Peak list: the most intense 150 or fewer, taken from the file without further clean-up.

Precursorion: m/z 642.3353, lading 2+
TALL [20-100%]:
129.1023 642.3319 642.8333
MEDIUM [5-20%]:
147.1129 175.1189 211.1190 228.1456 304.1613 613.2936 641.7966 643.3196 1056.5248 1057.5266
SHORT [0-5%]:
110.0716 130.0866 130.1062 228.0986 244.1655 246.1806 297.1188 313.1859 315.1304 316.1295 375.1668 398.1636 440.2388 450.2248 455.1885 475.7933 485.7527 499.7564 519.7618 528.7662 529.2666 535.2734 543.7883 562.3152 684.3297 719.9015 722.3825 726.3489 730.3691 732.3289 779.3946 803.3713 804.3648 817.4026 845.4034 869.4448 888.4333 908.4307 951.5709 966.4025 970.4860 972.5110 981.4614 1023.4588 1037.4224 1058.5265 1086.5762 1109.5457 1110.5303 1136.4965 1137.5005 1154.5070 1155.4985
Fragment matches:
- y1 +R, 175.1189
- y7, 730.3691
- y8 +S, 817.4026
- y9 +A, 888.4333
- y11 +PA, 1056.5248
- y11^2, 528.7662
- b2 +AR, 228.1456
- b11^2, 519.7618
- b12 +A, 1109.5457
- b2-NH3, 211.1190
- p^2, 642.3319
- y11^2 isotope, 529.2666
- p^2 isotope, 642.8333
- y11 isotope, 1057.5266
- y11 2nd isotope, 1058.5265
First choice: ARPAASPAMNAAR
Chance of being right: 99%
Not ruled out: -
Modifications: none
Chemical formula: C52H90N20O16S
Calculated mass: 1282.6564 Da
Error: -0.3 ppm
Share of listed intensity explained: 59%
Backbone bonds with an ion: 6 of 12
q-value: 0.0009
Measured neutral mass: 1282.656 Da
Stretches of unproven order: A1-R2, P3-A4, P7-A11

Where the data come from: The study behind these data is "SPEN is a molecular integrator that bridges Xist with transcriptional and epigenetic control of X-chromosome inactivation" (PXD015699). This sample is of Mus musculus origin. Experimental condition: material: nuclear extract; extract: GFP-trap immunoprecipitate. Cleavage enzyme: trypsin. Which instrument and fragmentation? Q Exactive HF-X and HCD.